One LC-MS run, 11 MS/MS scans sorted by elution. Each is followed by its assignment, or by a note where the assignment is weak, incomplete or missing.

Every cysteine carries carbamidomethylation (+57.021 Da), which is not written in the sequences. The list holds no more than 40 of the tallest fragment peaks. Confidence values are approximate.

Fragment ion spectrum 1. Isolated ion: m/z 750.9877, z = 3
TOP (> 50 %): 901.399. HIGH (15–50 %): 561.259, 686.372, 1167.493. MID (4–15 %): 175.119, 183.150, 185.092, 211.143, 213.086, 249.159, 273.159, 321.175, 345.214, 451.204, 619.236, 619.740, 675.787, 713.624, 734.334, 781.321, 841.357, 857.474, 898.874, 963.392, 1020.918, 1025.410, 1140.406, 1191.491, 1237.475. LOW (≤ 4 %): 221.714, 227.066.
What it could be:
- IPDEN(deam)GHDRAEDPQDEQER 0.90
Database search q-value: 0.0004
From protein: Ankyrin-2 (Ank2, Q8C8R3)
Ions assigned:
mz,ion
175.119,y_1
183.150,a_2
185.092,PD-CO internal
211.143,b_2
213.086,PD internal
451.204,y_7 2+
561.259,y_4
675.787,b_12 2+
841.357,y_14 2+
898.874,y_15 2+
901.399,y_7
963.392,y_16 2+
1020.918,y_17 2+

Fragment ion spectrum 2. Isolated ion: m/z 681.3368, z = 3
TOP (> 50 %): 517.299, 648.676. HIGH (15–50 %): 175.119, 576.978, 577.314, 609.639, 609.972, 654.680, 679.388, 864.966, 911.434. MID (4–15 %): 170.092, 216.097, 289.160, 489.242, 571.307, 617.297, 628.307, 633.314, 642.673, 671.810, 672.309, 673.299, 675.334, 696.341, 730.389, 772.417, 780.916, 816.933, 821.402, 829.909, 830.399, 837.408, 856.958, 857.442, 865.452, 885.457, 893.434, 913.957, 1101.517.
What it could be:
- GGTPAGSTRGS(ph)PTRPNPPVR 0.80
Ions assigned:
mz,ion
175.119,y_1
216.097,b_3
517.299,y_9 2+
609.639,y_17 3+
609.972,y_17 3+ isotope
648.676,precursor-H3PO4 3+
673.299,b_14-H2O 2+
675.334,precursor-H2O 3+
679.388,y_6
780.916,y_15-H3PO4 2+
821.402,y_15-NH3 2+
829.909,y_15 2+
864.966,y_17-H3PO4 2+
885.457,b_19-H3PO4 2+
911.434,b_11-H3PO4
913.957,y_17 2+

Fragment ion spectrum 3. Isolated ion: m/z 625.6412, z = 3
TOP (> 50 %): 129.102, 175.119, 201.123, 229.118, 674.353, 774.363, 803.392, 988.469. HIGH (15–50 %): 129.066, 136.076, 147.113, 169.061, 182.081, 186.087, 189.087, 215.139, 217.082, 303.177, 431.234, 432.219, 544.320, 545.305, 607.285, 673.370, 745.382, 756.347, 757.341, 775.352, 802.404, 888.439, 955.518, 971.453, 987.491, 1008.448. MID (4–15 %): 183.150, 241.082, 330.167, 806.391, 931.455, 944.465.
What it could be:
- KLSDDNTIGQEEIQ(deam)QR 0.85
- KLSDDNTIGQ(deam)EEIQQR 0.05
- KLSDDNTIGQEEIQQ(deam)R 0.05
Positional isomers that this scan does not fully resolve.
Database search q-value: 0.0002
From protein: Spectrin alpha chain, non-erythrocytic 1 (Sptan1, P16546)
Ions assigned under the best match:
mz,ion
175.119,y_1
186.087,GQ internal
201.123,LS internal
215.139,TI internal
303.177,y_2
432.219,y_3
545.305,y_4
674.353,y_5
756.347,b_7-H2O
757.341,b_7-NH3
774.363,b_7
803.392,y_6
931.455,y_7
944.465,b_9
988.469,y_8

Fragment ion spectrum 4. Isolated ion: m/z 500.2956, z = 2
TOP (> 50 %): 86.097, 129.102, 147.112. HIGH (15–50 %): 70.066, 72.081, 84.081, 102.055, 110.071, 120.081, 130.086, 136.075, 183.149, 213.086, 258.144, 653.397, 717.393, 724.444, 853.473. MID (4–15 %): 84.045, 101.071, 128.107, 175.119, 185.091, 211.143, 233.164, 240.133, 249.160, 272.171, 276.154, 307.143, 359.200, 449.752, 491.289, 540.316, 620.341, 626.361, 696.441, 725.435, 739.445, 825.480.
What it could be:
- (ac)-LRVELAEK 0.60
Ions assigned:
mz,ion
72.081,imm V
84.045,imm E-H2O
84.081,imm K-NH3
86.097,imm L/I
102.055,imm E
128.107,a_1
129.102,y_1-H2O
130.086,y_1-NH3
147.112,y_1
258.144,y_2-H2O
276.154,y_2
491.289,precursor-H2O 2+
540.316,b_4
653.397,b_5
696.441,a_6
724.444,b_6
825.480,a_7
853.473,b_7

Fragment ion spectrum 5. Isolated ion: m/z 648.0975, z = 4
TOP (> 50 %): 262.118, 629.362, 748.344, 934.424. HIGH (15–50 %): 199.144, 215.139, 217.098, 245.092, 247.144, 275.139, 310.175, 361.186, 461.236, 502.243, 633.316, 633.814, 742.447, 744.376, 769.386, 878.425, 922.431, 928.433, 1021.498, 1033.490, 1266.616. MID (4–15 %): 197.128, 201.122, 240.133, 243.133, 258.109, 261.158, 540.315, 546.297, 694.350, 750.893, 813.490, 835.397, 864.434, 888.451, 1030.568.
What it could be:
- KAGITSALASSTLNNEELKNHVYK as its M+1 isotope 0.90
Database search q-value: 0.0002
From protein: Protein unc-13 homolog A (Unc13a, Q4KUS2)
Ions assigned:
mz,ion
240.133,b_3-NH3
310.175,y_2
540.315,b_6-H2O
546.297,y_4
629.362,b_7
694.350,y_11 2+
742.447,b_8
750.893,y_12 2+
813.490,b_9
888.451,y_15 2+
1030.568,y_8

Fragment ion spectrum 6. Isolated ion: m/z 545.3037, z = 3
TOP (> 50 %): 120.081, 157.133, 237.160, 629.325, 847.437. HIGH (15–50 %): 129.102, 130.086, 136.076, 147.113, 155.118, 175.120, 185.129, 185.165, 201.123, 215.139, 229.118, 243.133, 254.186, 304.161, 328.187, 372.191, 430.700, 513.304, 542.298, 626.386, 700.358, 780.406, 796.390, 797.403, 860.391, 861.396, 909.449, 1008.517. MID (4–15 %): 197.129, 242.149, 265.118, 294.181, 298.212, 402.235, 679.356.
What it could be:
- (+26)-VKTTGIVETHFTFK 0.85
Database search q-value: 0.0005
Ions assigned:
mz,ion
120.081,imm F
129.102,y_1-H2O
130.086,y_1-NH3
147.113,y_1
237.160,b_2-NH3
254.186,b_2
294.181,y_2
513.304,b_5
542.298,y_4
626.386,b_6
679.356,y_5
780.406,y_6
909.449,y_7
1008.517,y_8

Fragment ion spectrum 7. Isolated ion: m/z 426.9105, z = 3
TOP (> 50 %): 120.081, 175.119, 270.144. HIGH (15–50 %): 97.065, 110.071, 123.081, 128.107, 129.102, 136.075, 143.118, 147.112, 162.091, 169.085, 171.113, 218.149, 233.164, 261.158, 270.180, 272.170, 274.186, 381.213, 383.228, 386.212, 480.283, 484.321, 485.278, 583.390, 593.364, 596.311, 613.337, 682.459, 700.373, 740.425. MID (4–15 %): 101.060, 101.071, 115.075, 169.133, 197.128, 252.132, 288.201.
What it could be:
- (ac)-LNIPVSQVNPR 0.85
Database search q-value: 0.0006
Ions assigned:
mz,ion
101.071,imm Q
128.107,a_1
175.119,y_1
252.132,b_2-H2O
270.144,b_2
272.170,y_2
383.228,b_3
386.212,y_3
480.283,b_4
485.278,y_4
596.311,y_5-NH3
613.337,y_5
700.373,y_6

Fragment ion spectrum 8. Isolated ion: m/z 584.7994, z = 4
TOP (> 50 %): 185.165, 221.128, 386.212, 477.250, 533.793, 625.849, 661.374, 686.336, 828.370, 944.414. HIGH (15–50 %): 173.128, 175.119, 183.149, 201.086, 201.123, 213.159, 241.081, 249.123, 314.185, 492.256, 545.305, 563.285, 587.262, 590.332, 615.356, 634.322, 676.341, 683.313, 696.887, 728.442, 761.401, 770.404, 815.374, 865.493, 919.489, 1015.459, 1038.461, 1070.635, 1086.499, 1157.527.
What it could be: no peptide assigned

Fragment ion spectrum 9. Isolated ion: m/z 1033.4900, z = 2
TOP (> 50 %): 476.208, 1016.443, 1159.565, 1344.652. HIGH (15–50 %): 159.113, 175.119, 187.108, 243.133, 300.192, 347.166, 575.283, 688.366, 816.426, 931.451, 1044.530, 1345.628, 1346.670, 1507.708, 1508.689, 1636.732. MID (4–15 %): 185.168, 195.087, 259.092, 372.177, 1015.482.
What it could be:
- SVLEEYGQDLDQLVEGDR as its M+1 isotope 0.99
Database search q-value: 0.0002
From protein: Neuralized-like protein 4 (Neurl4, Q5NCX5)
Ions assigned:
mz,ion
159.113,a_2
175.119,y_1
187.108,b_2
243.133,LE internal
259.092,EE internal
300.192,b_3
347.166,y_3
372.177,LEE internal
476.208,y_4
575.283,y_5
688.366,y_6
816.426,y_7
931.451,y_8
1044.530,y_9
1159.565,y_10
1344.652,y_12
1507.708,y_13
1636.732,y_14

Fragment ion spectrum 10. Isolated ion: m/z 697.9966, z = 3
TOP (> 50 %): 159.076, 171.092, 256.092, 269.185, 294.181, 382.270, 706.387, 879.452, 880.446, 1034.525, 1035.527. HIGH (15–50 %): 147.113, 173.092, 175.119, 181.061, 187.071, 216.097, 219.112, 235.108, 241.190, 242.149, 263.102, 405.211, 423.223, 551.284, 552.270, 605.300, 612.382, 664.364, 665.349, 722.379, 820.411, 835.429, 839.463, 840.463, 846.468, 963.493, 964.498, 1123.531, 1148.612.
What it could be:
- ATSNVFAMFDQSQ(deam)IQEFK 0.30
- ATSNVFAMFDQSQIQ(deam)EFK 0.30
- ATSNVFAMFDQ(deam)SQIQEFK 0.20
Positional isomers that this scan does not fully resolve.
Ions assigned under the best match:
mz,ion
147.113,y_1
173.092,b_2
294.181,y_2
405.211,y_3-H2O
423.223,y_3
551.284,y_4
664.364,y_5
880.446,y_7
1123.531,y_9

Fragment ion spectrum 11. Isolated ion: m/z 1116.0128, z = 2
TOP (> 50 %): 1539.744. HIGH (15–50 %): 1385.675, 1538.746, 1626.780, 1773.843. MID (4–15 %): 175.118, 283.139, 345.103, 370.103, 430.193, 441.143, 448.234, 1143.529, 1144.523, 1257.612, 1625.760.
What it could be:
- DGDGIFSPGGAISN(deam)MYSIMAAR 0.75
Ions assigned:
mz,ion
175.118,y_1
345.103,b_4
448.234,y_4
1144.523,y_10
1257.612,y_11
1385.675,y_13
1539.744,y_15
1626.780,y_16
1773.843,y_17

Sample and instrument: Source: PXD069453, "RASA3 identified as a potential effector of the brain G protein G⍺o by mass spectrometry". Sample origin: Mus musculus. Sample conditions: material: whole brain lysate immunoprecipitate; treatment: anti-Gαo IP, GDP; dose: 100 µM nucleotide; extract: gel plug in-gel tryptic digest. Protease: trypsin. Source instrument: Q Exactive Plus.